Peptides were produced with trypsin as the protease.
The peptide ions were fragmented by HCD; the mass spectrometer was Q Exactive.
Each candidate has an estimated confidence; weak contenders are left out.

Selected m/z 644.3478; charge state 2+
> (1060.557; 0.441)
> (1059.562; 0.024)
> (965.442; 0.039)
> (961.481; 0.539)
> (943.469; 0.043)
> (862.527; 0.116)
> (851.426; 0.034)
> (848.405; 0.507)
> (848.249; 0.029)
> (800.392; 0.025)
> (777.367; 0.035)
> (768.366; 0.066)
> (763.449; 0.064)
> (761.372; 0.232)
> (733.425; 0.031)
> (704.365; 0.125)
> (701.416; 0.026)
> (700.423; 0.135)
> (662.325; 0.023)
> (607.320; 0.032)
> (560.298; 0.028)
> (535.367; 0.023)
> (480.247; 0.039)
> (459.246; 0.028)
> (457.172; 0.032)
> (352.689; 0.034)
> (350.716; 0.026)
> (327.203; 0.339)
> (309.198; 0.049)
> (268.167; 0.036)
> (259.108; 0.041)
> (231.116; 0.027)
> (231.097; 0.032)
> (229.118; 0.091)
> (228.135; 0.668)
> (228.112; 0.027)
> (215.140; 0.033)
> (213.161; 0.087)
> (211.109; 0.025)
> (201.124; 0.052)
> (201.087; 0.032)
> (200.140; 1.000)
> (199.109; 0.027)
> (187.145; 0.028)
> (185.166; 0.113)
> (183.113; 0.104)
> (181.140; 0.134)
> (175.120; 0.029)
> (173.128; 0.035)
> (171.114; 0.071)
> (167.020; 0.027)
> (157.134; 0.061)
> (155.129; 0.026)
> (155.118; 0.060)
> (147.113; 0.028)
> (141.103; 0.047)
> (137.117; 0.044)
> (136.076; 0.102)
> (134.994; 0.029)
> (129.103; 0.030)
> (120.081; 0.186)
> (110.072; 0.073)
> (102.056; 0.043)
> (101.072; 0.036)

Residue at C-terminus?
Arginine (R).

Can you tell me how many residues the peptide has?
It has 12 residues.

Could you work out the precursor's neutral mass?
1286.681 Da, the result of (m/z minus 1.00728) times 2.

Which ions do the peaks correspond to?
a2 (200.14), b2 (228.14), y9 (961.48), y8 (848.41), y10 (1060.56), b3 (327.20), y7 (761.37), imm(F) (120.08), y1 (181.14), int(IV-CO) (185.17), int(LS-H2O) (183.11), int(IV) (213.16), int(LS) (201.12), int(LS-CO) (173.13), y3 (459.25), y4 (560.30), b2-NH3 (211.11)

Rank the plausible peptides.
NIVLSGGSTMFR(+6) - 0.99